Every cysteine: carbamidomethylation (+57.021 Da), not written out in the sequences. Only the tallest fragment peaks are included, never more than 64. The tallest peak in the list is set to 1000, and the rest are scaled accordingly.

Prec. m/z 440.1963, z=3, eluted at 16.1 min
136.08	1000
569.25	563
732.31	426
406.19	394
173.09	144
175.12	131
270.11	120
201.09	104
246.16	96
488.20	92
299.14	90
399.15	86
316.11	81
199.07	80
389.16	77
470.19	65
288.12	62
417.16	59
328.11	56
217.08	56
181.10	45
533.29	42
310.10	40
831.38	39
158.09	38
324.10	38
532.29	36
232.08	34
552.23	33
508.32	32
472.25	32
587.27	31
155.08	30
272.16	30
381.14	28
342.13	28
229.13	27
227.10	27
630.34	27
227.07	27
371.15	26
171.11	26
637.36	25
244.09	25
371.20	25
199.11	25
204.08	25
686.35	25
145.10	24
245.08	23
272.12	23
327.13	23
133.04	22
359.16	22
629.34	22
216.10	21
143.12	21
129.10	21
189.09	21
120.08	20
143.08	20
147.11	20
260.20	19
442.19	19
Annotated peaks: {"175.12": "y1", "246.16": "y2", "406.19": "y3", "569.25": "y4", "732.31": "y5", "831.38": "y6", "201.09": "b2", "316.11": "b3", "417.16": "b4", "488.20": "b5", "587.27": "b6", "158.09": "y1-NH3", "229.13": "y2-NH3", "389.16": "y3-NH3", "552.23": "y4-NH3", "399.15": "b4-H2O", "470.19": "b5-H2O", "173.09": "a2", "288.12": "a3", "143.12": "int AV-CO", "171.11": "int AV", "189.09": "int DT-CO", "199.07": "int DT-H2O", "204.08": "int CA-CO", "217.08": "int DT", "227.07": "int ED-H2O", "232.08": "int CA", "245.08": "int ED", "299.14": "int YY-CO", "324.10": "int YC", "327.13": "int YY", "133.04": "immonium C(cam)", "136.08": "immonium Y"}
Proposed peptide: AEDTAVYYCAR
P(correct): 99%
Formula: C56H83N15O20S; Theoretical neutral mass: 1317.5660 Da; Cleavages seen: 9 of 10; Order taken from the database: A1-E2
Probable co-eluting peptide: RVDTVDPPYPR (3+, m/z 438.90): b3 371.20, b4 472.25, y4 532.29, y5 629.34, b6 686.35

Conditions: Source species: Homo sapiens. Conditions of this sample: material: cord blood serum; clinical group: HLA-conferred type 1 diabetes risk; time: birth. Protein digestion was performed with trypsin. Which instrument and fragmentation? Q Exactive HF and HCD.